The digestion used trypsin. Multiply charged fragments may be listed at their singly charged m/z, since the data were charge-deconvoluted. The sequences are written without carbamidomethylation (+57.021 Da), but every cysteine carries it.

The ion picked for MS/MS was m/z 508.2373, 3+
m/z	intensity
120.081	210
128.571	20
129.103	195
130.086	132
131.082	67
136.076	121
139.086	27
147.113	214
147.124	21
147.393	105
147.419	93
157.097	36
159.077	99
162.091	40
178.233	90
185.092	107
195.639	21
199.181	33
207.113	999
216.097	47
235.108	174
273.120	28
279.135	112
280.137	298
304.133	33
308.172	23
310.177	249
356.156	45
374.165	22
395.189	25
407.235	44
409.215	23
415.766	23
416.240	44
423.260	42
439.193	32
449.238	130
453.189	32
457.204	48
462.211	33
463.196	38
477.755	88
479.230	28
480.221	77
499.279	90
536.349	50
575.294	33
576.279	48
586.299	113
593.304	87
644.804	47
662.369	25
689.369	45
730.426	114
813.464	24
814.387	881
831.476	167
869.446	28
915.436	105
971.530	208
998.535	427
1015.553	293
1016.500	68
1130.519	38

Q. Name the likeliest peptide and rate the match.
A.
#1 SFSANTTPMHSTNK (99%)

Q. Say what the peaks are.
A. 120.081: Imm-F, 129.103: y1-H2O, 130.086: y1-NH3, 131.082: y2^2+, 147.113: y1, 159.077: internal SA, 207.113: a2, 216.097: internal NT, 235.108: b2, 273.120: internal SAN, 304.133: b3-H2O, 449.238: y4, 479.230: y13^3+, 586.299: y5, 644.804: y12^2+, 814.387: y7, 915.436: y8, 1016.500: y9, 1130.519: y10